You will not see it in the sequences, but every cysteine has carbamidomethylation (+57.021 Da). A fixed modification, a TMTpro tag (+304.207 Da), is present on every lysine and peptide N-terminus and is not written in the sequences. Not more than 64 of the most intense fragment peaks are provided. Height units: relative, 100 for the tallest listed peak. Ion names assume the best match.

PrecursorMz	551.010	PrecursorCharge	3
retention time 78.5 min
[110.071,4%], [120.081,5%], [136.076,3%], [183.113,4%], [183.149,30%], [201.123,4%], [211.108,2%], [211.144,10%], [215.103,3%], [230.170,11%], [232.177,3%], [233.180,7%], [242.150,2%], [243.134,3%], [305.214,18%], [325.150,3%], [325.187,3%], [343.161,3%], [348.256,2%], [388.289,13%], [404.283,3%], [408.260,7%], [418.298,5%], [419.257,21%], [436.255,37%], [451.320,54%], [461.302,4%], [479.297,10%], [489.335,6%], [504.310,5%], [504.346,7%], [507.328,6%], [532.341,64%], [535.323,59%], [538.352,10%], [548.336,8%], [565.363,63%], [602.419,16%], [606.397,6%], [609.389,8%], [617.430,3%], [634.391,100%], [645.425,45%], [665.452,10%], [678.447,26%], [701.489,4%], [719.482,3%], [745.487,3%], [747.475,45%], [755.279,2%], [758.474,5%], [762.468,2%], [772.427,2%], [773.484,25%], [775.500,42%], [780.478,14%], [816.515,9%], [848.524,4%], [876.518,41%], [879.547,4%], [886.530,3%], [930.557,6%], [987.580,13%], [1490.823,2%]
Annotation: {"int. PL-CO": 183.15, "int. PL": 211.14, "int. LE": 243.13, "whole tag": 305.21, "int. PLN": 325.19, "a1": 408.26, "b1": 436.26, "y1": 451.32, "a2": 507.33, "b2": 535.32, "y2-NH3": 548.34, "y2": 565.36, "a3": 606.40, "b3": 634.39, "y3": 678.45, "a4": 719.48, "b4": 747.48, "y4-NH3": 758.47, "y4": 775.50, "a5": 848.52, "b5": 876.52, "y5-H2O": 886.53}
Candidate: MVVLEPLNK
Chance of being right: 0.99
Modifications: only the fixed ones
Chemical formula: C63[13C]14H133N13[15N]4O19S
Calculated monoisotopic mass: 1650.0035 Da
Share of listed intensity explained: 60%
Cleavages seen: 8 of 8
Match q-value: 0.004
From protein: Transient receptor potential cation channel subfamily V member 2 (Trpv2, Q9WUD2)
Taxon: Rattus norvegicus

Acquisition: Sample origin: Rattus norvegicus. The proteins were cleaved with trypsin. MS used: Q Exactive HF.